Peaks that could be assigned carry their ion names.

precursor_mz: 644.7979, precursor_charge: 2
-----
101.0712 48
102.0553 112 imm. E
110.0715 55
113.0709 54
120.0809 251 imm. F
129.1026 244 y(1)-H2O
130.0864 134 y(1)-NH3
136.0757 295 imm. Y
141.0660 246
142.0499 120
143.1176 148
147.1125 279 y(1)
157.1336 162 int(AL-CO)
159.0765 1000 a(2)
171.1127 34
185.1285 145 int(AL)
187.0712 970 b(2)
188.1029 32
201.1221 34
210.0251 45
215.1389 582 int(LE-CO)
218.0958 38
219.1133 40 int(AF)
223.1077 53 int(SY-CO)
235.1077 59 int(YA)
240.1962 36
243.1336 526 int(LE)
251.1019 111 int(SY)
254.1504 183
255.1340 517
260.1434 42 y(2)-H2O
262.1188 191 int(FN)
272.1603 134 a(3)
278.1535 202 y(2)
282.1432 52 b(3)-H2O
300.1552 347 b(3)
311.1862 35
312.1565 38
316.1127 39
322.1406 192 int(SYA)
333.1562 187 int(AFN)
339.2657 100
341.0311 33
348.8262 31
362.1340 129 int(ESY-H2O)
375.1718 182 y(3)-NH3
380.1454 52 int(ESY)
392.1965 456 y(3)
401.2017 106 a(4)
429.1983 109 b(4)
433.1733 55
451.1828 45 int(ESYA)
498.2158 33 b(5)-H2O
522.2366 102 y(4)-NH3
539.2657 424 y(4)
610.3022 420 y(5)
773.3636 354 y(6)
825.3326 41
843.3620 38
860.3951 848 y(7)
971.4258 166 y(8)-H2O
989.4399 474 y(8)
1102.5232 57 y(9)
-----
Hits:
  N[Deamidated]ALESYAFNMK: very strong
Modifications: deamidation on N1
Elemental formula: C57H85N13O19S
Explained intensity: 84%
Measured neutral mass: 1287.581 Da
Order taken from the database: N1-A2

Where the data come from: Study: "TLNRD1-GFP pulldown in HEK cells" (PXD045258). The sample under study is from Homo sapiens. Experimental condition: strain: HEK293T; material: cell lysate; genotype: transient expression of GFP-TLNRD1; treatment: GFP-TLNRD1 bait; medium: DMEM with 10% fetal bovine serum; extract: GFP-Trap pulldown. For digestion, trypsin was used. The mass spectrometer used was Orbitrap Fusion Lumos, with HCD as the fragmentation method.